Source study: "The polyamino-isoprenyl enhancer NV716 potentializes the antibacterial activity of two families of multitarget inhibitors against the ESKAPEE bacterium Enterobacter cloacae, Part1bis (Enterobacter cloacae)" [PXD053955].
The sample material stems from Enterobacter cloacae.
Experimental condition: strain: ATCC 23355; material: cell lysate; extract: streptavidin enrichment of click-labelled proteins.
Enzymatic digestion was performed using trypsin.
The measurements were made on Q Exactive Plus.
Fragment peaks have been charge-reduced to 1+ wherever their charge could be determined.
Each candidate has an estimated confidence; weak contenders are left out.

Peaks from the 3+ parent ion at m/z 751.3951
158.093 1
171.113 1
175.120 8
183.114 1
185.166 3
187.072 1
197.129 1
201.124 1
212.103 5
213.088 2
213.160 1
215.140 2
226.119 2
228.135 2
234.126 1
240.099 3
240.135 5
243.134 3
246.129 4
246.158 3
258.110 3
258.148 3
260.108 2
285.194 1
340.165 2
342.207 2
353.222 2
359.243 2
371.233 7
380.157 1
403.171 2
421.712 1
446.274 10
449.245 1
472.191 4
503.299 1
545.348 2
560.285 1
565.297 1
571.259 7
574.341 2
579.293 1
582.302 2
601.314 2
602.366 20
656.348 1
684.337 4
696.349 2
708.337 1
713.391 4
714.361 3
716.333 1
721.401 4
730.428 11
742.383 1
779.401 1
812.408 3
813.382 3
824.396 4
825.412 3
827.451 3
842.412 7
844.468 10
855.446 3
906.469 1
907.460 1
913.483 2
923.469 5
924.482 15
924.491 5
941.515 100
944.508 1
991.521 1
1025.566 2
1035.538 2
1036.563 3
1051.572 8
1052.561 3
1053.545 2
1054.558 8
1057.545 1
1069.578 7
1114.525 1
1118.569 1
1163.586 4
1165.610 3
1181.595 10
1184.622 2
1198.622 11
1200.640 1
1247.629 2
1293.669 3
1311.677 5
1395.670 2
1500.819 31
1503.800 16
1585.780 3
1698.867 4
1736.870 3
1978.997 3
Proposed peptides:
* EKLPDMQVIEQPNQGVSIAR, probability 99%
Chemical formula: C96H162N28O32S | Calculated monoisotopic mass: 2251.1631 Da | Error: +0.2 ppm | Share of listed intensity explained: 68% | Bonds covered: 16 of 19 | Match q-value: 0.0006 | Protein's organism: Enterobacter cloacae | Measured neutral mass: 2251.163 Da
Peak annotations: y1 175.120, y2 246.158, y3 359.243, y4 446.274, y5 545.348, y6 602.366, y7 730.428, y8 844.468, y9 941.515, y10 1069.578, y11 1198.622, y12++ 656.348, b2 258.148, b3 371.233, b6 714.361, b7 842.412, b7++ 421.712, b9 1054.558, b11 1311.677, y1-NH3 158.093, y3-NH3 342.207, y7-NH3 713.391, y8-NH3 827.451, y9-NH3 924.491, y10-H2O 1051.572, y10-NH3 1052.561, y11-NH3 1181.595, y19-NH3++ 1053.545, b2-H2O 240.135, b3-H2O 353.222, b5-H2O 565.297, b6-H2O 696.349, b7-H2O 824.396, b8-H2O 923.469, b9-H2O 1036.563, b10-H2O 1165.610, b11-H2O 1293.669, SI-H2O internal 183.114, VI-CO internal 185.166, SI internal 201.124, PN internal 212.103, PD internal 213.088, VI internal 213.160, IE-CO internal 215.140, QP internal 226.119, QV internal 228.135, EQ-H2O internal 240.099, IE internal 243.134, EQ internal 258.110, MQ internal 260.108, QPN internal 340.165, PDMQ internal 472.191, PDMQV internal 571.259